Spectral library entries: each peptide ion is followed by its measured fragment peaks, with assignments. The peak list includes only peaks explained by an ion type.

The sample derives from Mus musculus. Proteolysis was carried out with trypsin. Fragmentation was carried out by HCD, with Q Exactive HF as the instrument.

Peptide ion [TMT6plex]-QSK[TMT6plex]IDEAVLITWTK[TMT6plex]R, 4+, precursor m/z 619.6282
mz 230.170 intens 100 <cleaved tag>
mz 175.119 intens 64 <y1>
mz 615.860 intens 34 <b7^2>
mz 159.092 intens 26 <immonium W>
mz 920.551 intens 26 <y5>
mz 358.228 intens 13 <b1>
mz 665.894 intens 11 <b8^2 isotope>
mz 1146.719 intens 10 <y7>
mz 330.233 intens 10 <a1>
mz 616.396 intens 9 <y3-NH3>
mz 515.819 intens 9 <b5^2>
mz 903.524 intens 9 <y5-NH3>
mz 802.478 intens 8 <y4-NH3>
mz 665.390 intens 8 <b8^2>
mz 633.423 intens 8 <y3>
Estimated confidence: confident, 99%